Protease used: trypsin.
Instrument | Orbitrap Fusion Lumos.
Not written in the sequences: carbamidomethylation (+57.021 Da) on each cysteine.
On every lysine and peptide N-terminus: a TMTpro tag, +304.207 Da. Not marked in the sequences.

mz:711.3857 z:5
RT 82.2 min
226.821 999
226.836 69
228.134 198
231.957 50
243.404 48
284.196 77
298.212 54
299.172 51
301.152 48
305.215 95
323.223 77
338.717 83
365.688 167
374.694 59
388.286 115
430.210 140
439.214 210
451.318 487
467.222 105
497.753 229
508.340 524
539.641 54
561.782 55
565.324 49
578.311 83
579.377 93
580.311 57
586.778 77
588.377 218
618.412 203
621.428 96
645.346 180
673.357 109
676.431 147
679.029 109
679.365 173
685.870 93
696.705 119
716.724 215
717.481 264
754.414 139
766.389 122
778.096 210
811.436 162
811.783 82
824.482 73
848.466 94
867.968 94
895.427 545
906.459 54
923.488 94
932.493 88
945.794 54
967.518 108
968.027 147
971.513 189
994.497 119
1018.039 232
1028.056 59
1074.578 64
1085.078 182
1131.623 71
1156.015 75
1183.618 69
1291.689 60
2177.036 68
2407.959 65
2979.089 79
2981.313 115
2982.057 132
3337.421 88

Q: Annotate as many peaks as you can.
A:
| m/z | ion |
|---|---|
| 451.318 | y1 +K |
| 588.377 | y2 +H |
| 685.870 | y9^2 |
| 867.968 | y12^2 +INH |
| 967.518 | y14^2 +AQ |
| 645.346 | y14^3 |
| 1018.039 | y15^2 +T |
| 679.029 | y15^3 |
| 1074.578 | y16^2 +L |
| 716.724 | y16^3 |
| 778.096 | y18^3 +AL |
| 578.311 | b3 +DTG |
| 766.389 | b5 +ST |
| 895.427 | b6 +E |
| 994.497 | b7 +V |
| 923.488 | y13-NH3^2 |
| 284.196 | internal VAL |
| 298.212 | internal ALL |
| 299.172 | internal QVA |
| 301.152 | internal TAQ |
| 305.215 | intact tag |
| 679.365 | y15^3+i |
| 968.027 | y14^2+i |

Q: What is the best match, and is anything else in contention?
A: {"DTGSTEVQVALLTAQINHLQGHFAEHK": 0.99}

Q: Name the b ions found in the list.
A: b3, b5, b6 and b7.

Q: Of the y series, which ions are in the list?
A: y1, y2, y9, y12, y14, y15, y16 and y18.

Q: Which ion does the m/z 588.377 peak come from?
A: m/z 588.377 is assigned as y2, that is, the last 2 residues (HK), charge 1+.